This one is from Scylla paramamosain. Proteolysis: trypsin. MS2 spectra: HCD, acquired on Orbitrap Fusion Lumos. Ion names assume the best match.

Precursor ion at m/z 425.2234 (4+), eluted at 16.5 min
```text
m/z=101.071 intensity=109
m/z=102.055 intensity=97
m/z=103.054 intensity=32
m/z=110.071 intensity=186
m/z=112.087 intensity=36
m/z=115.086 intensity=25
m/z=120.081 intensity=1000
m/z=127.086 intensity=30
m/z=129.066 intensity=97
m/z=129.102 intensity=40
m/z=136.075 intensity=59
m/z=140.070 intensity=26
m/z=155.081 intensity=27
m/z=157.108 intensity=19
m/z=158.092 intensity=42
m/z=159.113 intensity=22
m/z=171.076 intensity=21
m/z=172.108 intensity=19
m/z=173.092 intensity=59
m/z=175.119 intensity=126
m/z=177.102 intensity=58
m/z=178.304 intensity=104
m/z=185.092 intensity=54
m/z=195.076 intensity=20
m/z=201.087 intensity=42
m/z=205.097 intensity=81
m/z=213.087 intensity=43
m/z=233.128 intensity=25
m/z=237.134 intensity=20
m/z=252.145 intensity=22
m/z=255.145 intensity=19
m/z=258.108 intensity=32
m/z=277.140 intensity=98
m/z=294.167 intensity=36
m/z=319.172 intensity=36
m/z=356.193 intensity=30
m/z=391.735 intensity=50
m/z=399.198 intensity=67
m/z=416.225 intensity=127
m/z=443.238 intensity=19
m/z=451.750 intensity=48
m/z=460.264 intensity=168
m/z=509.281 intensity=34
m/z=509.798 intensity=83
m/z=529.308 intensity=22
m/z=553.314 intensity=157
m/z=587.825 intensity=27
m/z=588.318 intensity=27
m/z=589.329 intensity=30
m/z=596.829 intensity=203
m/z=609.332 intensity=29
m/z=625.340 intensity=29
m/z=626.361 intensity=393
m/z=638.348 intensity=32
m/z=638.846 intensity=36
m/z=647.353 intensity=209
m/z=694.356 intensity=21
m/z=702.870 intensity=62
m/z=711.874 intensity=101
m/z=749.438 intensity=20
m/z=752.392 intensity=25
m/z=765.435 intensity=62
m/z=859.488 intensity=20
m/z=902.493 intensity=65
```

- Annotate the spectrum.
  175.119 y1 +R; 319.172 y3 +SG; 416.225 y4 +P; 529.308 y5 +L; 626.361 y6 +P; 391.735 y7^2+ +R; 460.264 y8^2+ +H; 509.798 y9^2+ +V; 553.314 y10^2+ +S; 596.829 y11^2+ +S; 647.353 y12^2+ +T; 711.874 y13^2+ +E; 205.097 b2 +FG; 157.108 y1-H2O; 158.092 y1-NH3; 399.198 y4-NH3; 609.332 y6-NH3; 765.435 y7-NH3; 902.493 y8-NH3; 451.750 y8-NH3^2+; 587.825 y11-H2O^2+; 588.318 y11-NH3^2+; 638.348 y12-H2O^2+; 638.846 y12-NH3^2+; 702.870 y13-H2O^2+; 177.102 a2; 101.071 int. GA-CO; 129.066 int. GA; 173.092 int. AE-CO; 185.092 int. PS; 201.087 int. AE; 237.134 int. VH; 258.108 int. GAE; 294.167 int. HR; 102.055 immonium E; 110.071 immonium H; 112.087 immonium R-NH3; 120.081 immonium F

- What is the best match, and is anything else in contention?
  FGAETSSVHRPLPSGR [0.99]

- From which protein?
  Peptidase S1 domain-containing protein (O3P69_012142, A0AAW0TBV6), residues 203 to 218.

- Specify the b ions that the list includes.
  b2.